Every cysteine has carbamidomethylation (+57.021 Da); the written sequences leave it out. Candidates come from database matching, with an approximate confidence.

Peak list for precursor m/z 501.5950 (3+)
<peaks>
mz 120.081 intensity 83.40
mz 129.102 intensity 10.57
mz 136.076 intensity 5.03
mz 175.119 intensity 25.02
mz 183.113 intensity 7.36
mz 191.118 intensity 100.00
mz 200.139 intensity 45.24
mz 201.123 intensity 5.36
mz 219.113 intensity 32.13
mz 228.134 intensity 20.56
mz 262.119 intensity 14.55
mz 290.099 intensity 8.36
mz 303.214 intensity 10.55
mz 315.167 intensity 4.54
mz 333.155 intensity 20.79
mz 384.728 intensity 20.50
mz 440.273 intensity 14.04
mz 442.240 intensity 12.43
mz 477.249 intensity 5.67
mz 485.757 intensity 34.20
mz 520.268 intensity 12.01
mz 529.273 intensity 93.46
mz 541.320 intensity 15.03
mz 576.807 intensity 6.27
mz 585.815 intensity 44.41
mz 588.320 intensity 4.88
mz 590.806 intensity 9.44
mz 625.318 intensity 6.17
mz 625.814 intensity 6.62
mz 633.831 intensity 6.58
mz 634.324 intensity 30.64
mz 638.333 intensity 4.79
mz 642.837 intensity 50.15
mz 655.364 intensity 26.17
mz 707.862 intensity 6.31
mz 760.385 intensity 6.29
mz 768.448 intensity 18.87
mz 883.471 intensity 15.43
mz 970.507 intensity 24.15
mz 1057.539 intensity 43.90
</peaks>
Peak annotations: 175.119 y1, 303.214 y2, 440.273 y3, 541.320 y4, 655.364 y5, 768.448 y6, 384.728 y6++, 883.471 y7, 442.240 y7++, 970.507 y8, 485.757 y8++, 1057.539 y9, 529.273 y9++, 585.815 y10++, 642.837 y11++, 219.113 b2, 333.155 b3, 638.333 y5-NH3, 520.268 y9-H2O++, 576.807 y10-H2O++, 633.831 y11-H2O++, 634.324 y11-NH3++, 707.862 y12-NH3++, 191.118 a2, 183.113 int(LS-H2O), 200.139 int(NL-CO), 201.123 int(LS), 228.134 int(NL), 262.119 int(FN), 290.099 int(SSD), 315.167 int(NLS), 120.081 immonium F
Plausible peptides: {"AFNLSSDLNTHKR": "secure"}
Mods: none
Chemical formula: C64H103N21O21
Precursor error: -0.4 ppm
Observed mass: 1501.763 Da
Residues the ladder does not order: A1-F2

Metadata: Conditions of this sample: run type: standard. Which fragmentation method? HCD. The peptides are synthetic standards.